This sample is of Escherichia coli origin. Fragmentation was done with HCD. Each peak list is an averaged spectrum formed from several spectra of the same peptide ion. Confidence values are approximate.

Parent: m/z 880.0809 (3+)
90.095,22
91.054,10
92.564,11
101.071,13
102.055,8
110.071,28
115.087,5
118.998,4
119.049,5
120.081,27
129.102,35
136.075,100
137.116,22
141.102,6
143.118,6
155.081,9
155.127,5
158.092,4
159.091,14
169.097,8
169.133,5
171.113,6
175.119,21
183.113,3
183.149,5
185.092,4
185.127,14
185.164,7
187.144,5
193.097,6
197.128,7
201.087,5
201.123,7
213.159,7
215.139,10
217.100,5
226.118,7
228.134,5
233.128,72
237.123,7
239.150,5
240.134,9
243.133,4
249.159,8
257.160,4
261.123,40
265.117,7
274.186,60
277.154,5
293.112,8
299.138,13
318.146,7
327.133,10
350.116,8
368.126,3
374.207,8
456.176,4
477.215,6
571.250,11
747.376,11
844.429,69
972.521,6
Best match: PYLCTYYYEINN(+0.98)QKPPFNDVR
Probability correct: 0.45
Other possibilities: PYLCTYYYEIN(+0.98)NQKPPFNDVR [0.45]
Localization is not certain.
Protein match: Periplasmic oligopeptide-binding protein OppA (oppA, P23843); Protein positions: 294-314; Protein's organism: Escherichia coli
Peak labels for the first candidate:
  101.07 imm Q
  102.06 imm E
  120.08 imm F
  136.08 imm Y
  158.09 y1-NH3
  175.12 y1
  215.14 internal EI-CO
  217.10 internal LC
  228.13 internal IN
  233.13 a2
  237.12 internal TY-CO
  243.13 internal EI
  249.16 internal YL-CO
  257.16 y2-NH3
  261.12 b2
  265.12 internal TY
  274.19 y2
  277.15 internal YL
  293.11 internal YE
  299.14 internal YY-CO
  318.15 internal LCT
  327.13 internal YY
  350.12 internal CTY-H2O
  368.13 internal CTY
  374.21 b3
  456.18 internal YYE
  477.22 b4
  571.25 internal PPFND
  747.38 y6
  844.43 y7
  972.52 y8